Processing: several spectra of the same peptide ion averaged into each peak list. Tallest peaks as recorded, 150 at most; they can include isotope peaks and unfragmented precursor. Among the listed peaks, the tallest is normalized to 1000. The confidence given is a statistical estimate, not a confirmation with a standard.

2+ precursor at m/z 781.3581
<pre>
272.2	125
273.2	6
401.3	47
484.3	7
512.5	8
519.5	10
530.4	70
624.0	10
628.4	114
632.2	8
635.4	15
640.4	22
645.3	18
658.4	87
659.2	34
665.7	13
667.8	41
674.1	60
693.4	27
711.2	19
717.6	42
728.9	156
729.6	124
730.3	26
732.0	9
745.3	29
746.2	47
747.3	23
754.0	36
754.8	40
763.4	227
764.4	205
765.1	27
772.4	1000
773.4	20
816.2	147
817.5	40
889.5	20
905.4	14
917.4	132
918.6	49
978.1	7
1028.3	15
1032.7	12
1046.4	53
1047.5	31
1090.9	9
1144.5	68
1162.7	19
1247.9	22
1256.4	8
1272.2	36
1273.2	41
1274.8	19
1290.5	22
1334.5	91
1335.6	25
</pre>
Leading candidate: QVSSNETSAQEEPR
Confidence: confident, 99%
Mods: none | Share of listed intensity explained: 64% | Source protein: Protein app1 (app1, Q9P7E8) | Residues: 400-413 | Taxon: Schizosaccharomyces pombe | Order taken from the database: Q1-V2, S3-N5, P13-R14
Assignments: 272.2 is y2; 401.3 is y3; 530.4 is y4; 628.4 is b6-17; 640.4 is y5-18; 658.4 is y5; 667.8 is y12^2+; 729.6 is y6; 746.2 is b7; 747.3 is b7 isotope; 772.4 is parent-18^2+; 816.2 is y7 or b8-17; 917.4 is y8; 918.6 is y8 isotope; 1046.4 is y9; 1047.5 is y9 isotope; 1144.5 is b11-17; 1290.5 is b12; 1334.5 is y12; 1335.6 is y12 isotope

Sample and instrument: The analysed material came from Schizosaccharomyces pombe. Tandem mass spectra were obtained by CID. Fragments were measured at unit resolution, so match them within 0.5 m/z.